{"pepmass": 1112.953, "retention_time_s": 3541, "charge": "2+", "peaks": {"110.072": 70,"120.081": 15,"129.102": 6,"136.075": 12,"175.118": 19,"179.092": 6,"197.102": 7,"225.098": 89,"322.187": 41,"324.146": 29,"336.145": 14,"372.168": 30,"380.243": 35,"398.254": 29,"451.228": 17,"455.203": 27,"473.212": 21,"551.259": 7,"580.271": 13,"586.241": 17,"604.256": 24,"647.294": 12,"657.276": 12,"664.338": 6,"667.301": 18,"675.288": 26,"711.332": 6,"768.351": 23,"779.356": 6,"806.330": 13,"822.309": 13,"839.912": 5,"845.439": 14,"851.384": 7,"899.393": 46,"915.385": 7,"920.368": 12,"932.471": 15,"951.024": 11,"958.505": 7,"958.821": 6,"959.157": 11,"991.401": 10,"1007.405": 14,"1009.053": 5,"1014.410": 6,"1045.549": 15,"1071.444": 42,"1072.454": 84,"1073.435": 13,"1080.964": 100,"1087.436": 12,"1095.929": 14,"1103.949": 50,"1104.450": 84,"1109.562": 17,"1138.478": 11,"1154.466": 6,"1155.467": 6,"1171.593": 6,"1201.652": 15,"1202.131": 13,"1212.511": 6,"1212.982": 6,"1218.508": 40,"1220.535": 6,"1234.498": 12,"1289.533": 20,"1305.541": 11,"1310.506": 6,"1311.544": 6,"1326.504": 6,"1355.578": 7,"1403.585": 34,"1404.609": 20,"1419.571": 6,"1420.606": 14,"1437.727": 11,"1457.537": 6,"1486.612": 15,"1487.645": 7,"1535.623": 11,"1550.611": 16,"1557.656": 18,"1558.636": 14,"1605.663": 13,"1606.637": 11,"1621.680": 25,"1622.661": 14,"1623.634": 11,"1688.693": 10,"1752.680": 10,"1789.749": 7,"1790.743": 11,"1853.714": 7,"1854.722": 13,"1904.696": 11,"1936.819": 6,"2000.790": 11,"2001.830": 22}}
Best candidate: HSFTMAM(+15.99)NAFGDMTSEEFR (75%); or HSFTMAMNAFGDM(+15.99)TSEEFR (25%)
Taxon: Homo sapiens
Marked peaks for the first candidate: immonium H (110.07) | immonium F (120.08) | y1 (175.12) | a2 (197.10) | b2 (225.10) | y2 (322.19) | b3 (372.17) | y3 (451.23) | b4-H2O (455.20) | b4 (473.21) | y4 (580.27) | b5-H2O (586.24) | b5 (604.26) | a6 (647.29) | b6-H2O (657.28) | y5 (667.30) | b6 (675.29) | y6 (768.35) | y7 (899.39) | b9 (1007.41) | y8 (1014.41) | y9 (1071.44) | parent-H2O(2+) (1103.95) | parent-NH3(2+) (1104.45) | b10 (1154.47) | b10 isotope (1155.47) | y10 (1218.51) | y11 (1289.53) | b12 (1326.50) | y12 (1403.59) | b13 (1457.54) | y13-CH4SO (1486.61) | y13 (1550.61) | y14-CH4SO (1557.66) | b14 (1558.64) | y14 (1621.68) | y15-CH4SO (1688.69) | y15 (1752.68) | y16-CH4SO (1789.75) | y16-CH4SO isotope (1790.74) | y16 (1853.71) | y16 isotope (1854.72) | y17-CH4SO (1936.82) | y17 (2000.79)

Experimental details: Source organism: Homo sapiens. Protease for the digest: trypsin. Peptide fragmentation: HCD.